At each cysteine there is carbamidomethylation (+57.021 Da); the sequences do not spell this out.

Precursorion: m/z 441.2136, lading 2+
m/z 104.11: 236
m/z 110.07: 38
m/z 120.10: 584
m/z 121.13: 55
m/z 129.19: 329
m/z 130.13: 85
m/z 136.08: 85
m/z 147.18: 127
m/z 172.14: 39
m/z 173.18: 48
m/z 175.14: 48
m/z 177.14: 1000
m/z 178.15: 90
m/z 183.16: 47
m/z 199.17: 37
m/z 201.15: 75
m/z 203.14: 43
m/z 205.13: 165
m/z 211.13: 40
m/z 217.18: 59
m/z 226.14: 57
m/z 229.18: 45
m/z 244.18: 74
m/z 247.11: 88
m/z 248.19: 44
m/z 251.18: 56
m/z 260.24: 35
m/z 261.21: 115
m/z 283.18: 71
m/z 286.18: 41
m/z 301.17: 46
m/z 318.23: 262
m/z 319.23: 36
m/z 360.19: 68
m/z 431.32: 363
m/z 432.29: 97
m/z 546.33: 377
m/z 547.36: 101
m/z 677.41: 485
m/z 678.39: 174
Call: GFMDIGNK
Chance of being right: 99%
PTMs: none; Molecular formula: C38H60N10O12S; Theoretical neutral mass: 880.4113 Da; Precursor mass error: +1.5 ppm; Intensity explained: 76%; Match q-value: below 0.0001; Neutral mass: 880.413 Da; Residues the ladder does not order: G1-F2
Fragment annotation: 177.14 is a2; 120.10 is F immonium; 677.41 is y6; 546.33 is y5; 431.32 is y4; 129.19 is y1-H2O; 318.23 is y3; 104.11 is M immonium; 678.39 is y6 iso1; 205.13 is b2; 147.18 is y1; 261.21 is y2; 547.36 is y5 iso1; 244.18 is y2-NH3; 301.17 is y3-NH3

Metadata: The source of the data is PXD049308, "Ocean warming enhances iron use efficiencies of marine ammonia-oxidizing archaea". Sample organism: Nitrosopumilus maritimus SCM1. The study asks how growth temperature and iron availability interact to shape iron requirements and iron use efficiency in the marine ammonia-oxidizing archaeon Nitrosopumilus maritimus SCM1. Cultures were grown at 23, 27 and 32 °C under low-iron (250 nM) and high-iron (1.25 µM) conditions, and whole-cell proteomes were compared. The protease used was trypsin. What were the spectra measured on? Orbitrap Fusion. Fragment m/z values are accurate only to about 0.5.